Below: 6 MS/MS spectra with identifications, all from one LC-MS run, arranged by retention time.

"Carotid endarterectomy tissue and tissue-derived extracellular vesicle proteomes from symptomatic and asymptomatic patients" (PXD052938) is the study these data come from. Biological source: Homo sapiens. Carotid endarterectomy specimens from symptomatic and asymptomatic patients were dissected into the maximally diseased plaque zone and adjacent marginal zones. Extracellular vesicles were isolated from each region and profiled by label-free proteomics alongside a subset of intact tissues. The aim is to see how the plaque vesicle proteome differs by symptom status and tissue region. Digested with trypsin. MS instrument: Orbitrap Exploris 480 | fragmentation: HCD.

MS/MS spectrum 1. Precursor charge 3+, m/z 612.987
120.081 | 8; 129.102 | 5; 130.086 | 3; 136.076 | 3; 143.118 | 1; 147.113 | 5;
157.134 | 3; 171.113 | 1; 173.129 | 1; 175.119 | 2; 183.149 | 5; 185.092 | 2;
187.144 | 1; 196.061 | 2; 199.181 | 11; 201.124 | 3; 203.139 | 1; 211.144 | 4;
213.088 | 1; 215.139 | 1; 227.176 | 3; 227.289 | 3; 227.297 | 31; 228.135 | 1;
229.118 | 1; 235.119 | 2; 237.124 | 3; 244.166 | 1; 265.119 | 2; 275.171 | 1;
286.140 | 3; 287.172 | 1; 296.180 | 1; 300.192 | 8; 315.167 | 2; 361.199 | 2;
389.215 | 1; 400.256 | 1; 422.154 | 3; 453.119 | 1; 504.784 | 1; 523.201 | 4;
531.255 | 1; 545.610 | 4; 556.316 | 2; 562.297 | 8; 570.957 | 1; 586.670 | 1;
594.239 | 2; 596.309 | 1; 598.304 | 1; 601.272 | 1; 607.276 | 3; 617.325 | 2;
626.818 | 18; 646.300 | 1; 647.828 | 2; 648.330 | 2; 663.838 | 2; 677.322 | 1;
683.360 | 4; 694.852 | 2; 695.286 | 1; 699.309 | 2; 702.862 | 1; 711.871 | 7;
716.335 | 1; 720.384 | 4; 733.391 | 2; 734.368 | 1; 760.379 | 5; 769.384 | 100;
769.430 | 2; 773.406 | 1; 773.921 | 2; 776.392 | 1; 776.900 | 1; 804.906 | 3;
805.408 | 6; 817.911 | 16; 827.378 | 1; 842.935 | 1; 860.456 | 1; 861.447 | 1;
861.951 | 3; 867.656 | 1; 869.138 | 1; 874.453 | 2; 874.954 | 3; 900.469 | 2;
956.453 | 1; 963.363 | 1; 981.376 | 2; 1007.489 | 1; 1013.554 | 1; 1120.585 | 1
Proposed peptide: RELLGRGPEDEIGDPLA
Probability correct: 0.99
Modifications: none
Molecular formula: C78H129N23O28
Calculated mass: 1835.9377 Da
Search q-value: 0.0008
Interpreted peaks: 143.118 int(LG-CO) | 171.113 int(LG) | 183.149 int(PL-CO) | 185.092 int(DP-CO) | 199.181 int(LL-CO) | 203.139 y2 | 211.144 int(PL) | 213.088 int(DP) | 227.176 int(LL) | 286.140 int(IGD) | 300.192 y3 | 504.784 b9++ | 562.297 b10++ | 626.818 b11++ | 683.360 b12++ | 702.862 b13-H2O++ | 711.871 b13++ | 760.379 b14-H2O++ | 769.384 b14++ | 817.911 b15++ | 874.453 b16++

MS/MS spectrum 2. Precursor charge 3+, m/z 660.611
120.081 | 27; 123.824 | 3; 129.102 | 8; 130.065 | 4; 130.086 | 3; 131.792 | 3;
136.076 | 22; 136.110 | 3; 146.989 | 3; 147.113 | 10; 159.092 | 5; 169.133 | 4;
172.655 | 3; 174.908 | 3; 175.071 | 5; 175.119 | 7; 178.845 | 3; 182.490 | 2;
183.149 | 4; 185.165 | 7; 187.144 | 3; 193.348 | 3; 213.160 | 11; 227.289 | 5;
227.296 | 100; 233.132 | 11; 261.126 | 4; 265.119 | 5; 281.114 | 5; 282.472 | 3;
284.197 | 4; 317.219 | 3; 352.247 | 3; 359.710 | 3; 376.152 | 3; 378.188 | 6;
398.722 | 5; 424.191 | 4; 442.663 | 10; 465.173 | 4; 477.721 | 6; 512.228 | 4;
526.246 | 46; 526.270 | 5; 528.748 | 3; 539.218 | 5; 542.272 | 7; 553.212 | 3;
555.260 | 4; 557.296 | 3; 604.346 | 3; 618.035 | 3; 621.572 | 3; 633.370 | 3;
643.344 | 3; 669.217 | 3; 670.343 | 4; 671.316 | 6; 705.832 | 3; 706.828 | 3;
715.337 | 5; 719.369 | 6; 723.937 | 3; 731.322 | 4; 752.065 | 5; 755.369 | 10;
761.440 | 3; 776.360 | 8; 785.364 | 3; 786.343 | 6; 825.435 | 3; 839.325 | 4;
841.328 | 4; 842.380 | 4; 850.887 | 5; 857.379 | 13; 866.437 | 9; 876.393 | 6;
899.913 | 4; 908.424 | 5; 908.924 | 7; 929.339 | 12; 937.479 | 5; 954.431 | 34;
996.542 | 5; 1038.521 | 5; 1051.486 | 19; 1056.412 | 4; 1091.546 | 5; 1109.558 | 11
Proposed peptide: M(+15.99)LYDM(+15.99)ENPPADEYFGR
Probability correct: 0.99
Modifications: oxidation on M1 and oxidation on M5
Molecular formula: C86H122N20O30S2
Calculated mass: 1978.8077 Da
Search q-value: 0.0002
Interpreted peaks: 120.081 imm F | 136.076 imm Y | 175.119 y1 | 233.132 a2 | 261.126 b2 | 424.191 b3 | 477.721 y8++ | 526.246 y9++ | 539.218 b4 | 542.272 y4 | 671.316 y5 | 786.343 y6 | 857.379 y7 | 929.339 b7 | 954.431 y8 | 1051.486 y9
Probable co-eluting peptide: VLATAFDTTLGGR [z=2] - 213.160 b2 | 284.197 b3 | 604.346 y6 | 719.369 y7 | 866.437 y8 | 937.479 y9 | 1038.521 y10 | 1109.558 y11

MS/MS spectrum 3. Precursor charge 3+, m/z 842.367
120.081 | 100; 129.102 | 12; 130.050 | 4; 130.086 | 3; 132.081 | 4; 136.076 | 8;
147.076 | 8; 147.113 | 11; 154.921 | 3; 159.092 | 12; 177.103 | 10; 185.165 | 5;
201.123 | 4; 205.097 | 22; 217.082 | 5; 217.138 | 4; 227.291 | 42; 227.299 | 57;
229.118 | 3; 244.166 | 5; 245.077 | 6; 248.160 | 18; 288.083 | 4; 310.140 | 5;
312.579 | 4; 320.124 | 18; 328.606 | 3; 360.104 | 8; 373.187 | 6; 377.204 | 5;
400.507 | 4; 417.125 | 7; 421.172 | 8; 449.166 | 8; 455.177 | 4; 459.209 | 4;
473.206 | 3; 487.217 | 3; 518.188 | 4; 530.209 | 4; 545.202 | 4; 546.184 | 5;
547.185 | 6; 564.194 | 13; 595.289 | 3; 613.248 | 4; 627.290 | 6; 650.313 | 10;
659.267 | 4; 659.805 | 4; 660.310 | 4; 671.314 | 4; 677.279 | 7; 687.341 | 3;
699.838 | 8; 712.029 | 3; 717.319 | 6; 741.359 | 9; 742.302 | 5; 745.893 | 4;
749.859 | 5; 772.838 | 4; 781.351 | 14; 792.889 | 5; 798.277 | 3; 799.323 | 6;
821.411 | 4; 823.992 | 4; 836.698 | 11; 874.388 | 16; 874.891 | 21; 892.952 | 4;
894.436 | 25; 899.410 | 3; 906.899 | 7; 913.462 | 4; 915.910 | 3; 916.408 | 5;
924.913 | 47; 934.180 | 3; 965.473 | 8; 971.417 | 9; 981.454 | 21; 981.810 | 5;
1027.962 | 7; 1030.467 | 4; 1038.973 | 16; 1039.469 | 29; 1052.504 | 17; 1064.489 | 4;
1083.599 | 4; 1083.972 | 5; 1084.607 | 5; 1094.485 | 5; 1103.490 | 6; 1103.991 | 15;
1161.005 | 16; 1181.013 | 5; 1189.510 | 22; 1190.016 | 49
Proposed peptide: FGDEDLTWQDEHSAPFSWETK
Probability correct: 0.99
Modifications: none
Molecular formula: C114H153N27O39
Calculated mass: 2524.0819 Da
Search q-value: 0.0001
Interpreted peaks: 120.081 imm F | 129.102 y1-H2O | 130.086 y1-NH3 | 147.113 y1 | 159.092 imm W | 177.103 a2 | 201.123 int(DL-CO) | 205.097 b2 | 217.082 int(DE-CO) | 229.118 int(DL) | 245.077 int(DE) | 248.160 y2 | 320.124 b3 | 360.104 int(DED) | 377.204 y3 | 417.125 int(GDED) | 421.172 a4 | 449.166 b4 | 459.209 int(EDLT) | 546.184 b5-H2O | 564.194 b5 | 595.289 y10++ | 650.313 y5 | 659.267 b6-H2O | 659.805 y11++ | 660.310 y11++ iso1 | 677.279 b6 | 717.319 y12++ | 772.838 y13-NH3++ | 781.351 y13++ | 836.698 parent-NH3+++ | 874.388 y14++ | 874.891 y14++ iso1 | 894.436 y7 | 915.910 y15-H2O++ | 916.408 y15-NH3++ | 924.913 y15++ | 965.473 y8 | 981.454 y16++ | 1038.973 y17++ | 1039.469 y17++ iso1 | 1052.504 y9 | 1094.485 y18-H2O++ | 1103.490 y18++ | 1161.005 y19++ | 1189.510 y20++ | 1190.016 y20++ iso1

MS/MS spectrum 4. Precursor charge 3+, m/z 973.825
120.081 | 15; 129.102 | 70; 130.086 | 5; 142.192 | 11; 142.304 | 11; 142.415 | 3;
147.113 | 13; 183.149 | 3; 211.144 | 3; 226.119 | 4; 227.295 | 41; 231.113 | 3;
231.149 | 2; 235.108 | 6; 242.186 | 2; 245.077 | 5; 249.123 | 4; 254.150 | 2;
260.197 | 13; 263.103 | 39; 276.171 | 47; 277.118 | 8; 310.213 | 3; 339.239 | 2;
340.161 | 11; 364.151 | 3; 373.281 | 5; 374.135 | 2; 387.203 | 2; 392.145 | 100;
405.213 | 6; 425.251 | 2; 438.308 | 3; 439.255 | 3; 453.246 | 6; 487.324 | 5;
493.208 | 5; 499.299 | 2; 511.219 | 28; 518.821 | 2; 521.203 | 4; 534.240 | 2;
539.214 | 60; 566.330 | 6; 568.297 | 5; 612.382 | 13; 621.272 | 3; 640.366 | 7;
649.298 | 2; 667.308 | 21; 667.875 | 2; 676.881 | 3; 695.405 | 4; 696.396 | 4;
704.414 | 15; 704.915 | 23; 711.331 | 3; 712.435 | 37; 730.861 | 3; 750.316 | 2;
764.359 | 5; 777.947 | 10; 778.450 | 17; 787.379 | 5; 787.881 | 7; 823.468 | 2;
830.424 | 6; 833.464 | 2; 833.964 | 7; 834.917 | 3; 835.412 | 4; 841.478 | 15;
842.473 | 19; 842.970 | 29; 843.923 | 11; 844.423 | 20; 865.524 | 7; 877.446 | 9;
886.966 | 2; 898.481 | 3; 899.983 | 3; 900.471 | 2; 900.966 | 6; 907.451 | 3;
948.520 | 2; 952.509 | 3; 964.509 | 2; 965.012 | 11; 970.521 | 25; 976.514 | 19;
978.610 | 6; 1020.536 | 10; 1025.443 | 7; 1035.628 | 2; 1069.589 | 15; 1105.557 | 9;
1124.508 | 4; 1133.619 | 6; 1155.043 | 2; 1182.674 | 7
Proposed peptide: RASAILPGVLGSETLSNEVFQESEEEK
Probability correct: 0.90
Modifications: none
Molecular formula: C125H203N33O47
Calculated mass: 2918.4509 Da
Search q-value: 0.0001
Interpreted peaks: 120.081 imm F | 129.102 y1-H2O | 130.086 y1-NH3 | 147.113 y1 | 499.299 b5 | 534.240 y4 | 612.382 b6 | 621.272 y5 | 667.875 b14-H2O++ | 676.881 b14++ | 750.316 y6 | 833.964 b17++ | 865.524 b9 | 898.481 b18++ | 978.610 b10 | 1025.443 y8 | 1035.628 b11 | 1124.508 y9

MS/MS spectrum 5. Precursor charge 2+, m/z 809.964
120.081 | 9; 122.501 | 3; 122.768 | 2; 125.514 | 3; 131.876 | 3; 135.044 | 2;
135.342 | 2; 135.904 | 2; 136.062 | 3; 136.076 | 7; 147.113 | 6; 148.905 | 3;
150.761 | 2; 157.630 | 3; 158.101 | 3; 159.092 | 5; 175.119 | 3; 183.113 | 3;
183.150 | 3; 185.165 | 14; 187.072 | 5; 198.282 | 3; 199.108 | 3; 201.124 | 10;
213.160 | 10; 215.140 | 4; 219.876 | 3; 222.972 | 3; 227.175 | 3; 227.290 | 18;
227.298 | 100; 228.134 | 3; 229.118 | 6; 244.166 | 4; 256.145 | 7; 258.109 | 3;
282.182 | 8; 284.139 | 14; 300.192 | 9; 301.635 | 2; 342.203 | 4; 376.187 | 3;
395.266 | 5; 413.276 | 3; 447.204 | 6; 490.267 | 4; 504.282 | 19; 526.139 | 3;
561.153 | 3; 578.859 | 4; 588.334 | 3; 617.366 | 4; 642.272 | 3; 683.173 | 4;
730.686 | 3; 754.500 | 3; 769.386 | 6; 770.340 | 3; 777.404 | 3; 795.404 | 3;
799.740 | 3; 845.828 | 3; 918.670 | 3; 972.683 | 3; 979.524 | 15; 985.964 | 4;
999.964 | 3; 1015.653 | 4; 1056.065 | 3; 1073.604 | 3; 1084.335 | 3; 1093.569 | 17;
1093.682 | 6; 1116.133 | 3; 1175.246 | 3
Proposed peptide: IVSILNPIYWTTAK
Probability correct: 0.99
Modifications: none
Molecular formula: C78H123N17O20
Calculated mass: 1617.9130 Da
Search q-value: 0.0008
Interpreted peaks: 136.076 imm Y | 147.113 y1 | 159.092 imm W | 185.165 a2 | 201.124 y2-NH3 | 213.160 b2 | 282.182 b3-H2O | 300.192 b3 | 395.266 b4-H2O | 413.276 b4 | 490.267 y8++ | 769.386 y6 | 979.524 y8 | 1093.569 y9

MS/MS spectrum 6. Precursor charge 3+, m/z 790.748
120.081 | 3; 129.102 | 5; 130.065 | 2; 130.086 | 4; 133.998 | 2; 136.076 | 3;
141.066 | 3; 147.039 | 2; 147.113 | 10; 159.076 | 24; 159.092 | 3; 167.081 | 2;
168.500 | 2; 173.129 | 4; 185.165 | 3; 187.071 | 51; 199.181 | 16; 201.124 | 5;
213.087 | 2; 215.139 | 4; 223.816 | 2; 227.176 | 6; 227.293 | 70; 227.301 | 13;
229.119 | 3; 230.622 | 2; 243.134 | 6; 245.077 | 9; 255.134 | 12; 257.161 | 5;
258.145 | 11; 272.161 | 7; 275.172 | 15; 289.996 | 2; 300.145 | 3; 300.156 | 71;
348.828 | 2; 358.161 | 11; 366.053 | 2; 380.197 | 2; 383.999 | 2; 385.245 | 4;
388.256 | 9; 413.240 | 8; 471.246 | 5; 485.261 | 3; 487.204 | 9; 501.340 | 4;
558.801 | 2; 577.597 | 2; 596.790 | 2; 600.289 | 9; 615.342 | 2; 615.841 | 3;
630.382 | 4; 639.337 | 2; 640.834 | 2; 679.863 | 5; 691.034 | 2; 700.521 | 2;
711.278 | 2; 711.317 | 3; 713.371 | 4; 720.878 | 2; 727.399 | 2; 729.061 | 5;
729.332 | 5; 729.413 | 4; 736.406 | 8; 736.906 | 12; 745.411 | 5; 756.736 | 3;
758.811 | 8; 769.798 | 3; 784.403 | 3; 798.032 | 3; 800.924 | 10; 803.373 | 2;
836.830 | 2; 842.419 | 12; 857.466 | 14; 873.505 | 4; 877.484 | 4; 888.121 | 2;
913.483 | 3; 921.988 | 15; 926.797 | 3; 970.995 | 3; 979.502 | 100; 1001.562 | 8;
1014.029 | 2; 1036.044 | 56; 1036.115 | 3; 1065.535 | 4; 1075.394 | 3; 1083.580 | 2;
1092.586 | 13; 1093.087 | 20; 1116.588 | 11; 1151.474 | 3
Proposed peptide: DALIDELELELDQKDELIQK
Probability correct: 0.99
Modifications: none
Molecular formula: C103H172N24O39
Calculated mass: 2369.2214 Da
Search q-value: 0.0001
Interpreted peaks: 129.102 y1-H2O | 130.086 y1-NH3 | 147.113 y1 | 159.076 a2 | 187.071 b2 | 199.181 int(LI-CO) | 201.124 int(ID-CO) | 215.139 int(EL-CO) | 227.176 int(LI) | 229.119 int(ID) | 243.134 int(EL) | 245.077 int(DE) | 257.161 y2-H2O | 258.145 y2-NH3 | 272.161 a3 | 275.172 y2 | 300.156 b3 | 358.161 int(IDE) | 385.245 a4 | 388.256 y3 | 413.240 b4 | 471.246 int(LIDE) | 485.261 int(ELEL) | 487.204 int(DELE) | 501.340 y4 | 558.801 y9++ | 615.342 y10++ | 615.841 y10++ iso1 | 630.382 y5 | 679.863 y11++ | 691.034 y17+++ | 727.399 y6-H2O | 736.406 y12++ | 736.906 y12++ iso1 | 745.411 y6 | 800.924 y13++ | 857.466 y14++ | 873.505 y7 | 913.483 y15-NH3++ | 921.988 y15++ | 970.995 y16-NH3++ | 979.502 y16++ | 1001.562 y8 | 1036.044 y17++ | 1083.580 y18-H2O++ | 1092.586 y18++ | 1093.087 y18++ iso1 | 1116.588 y9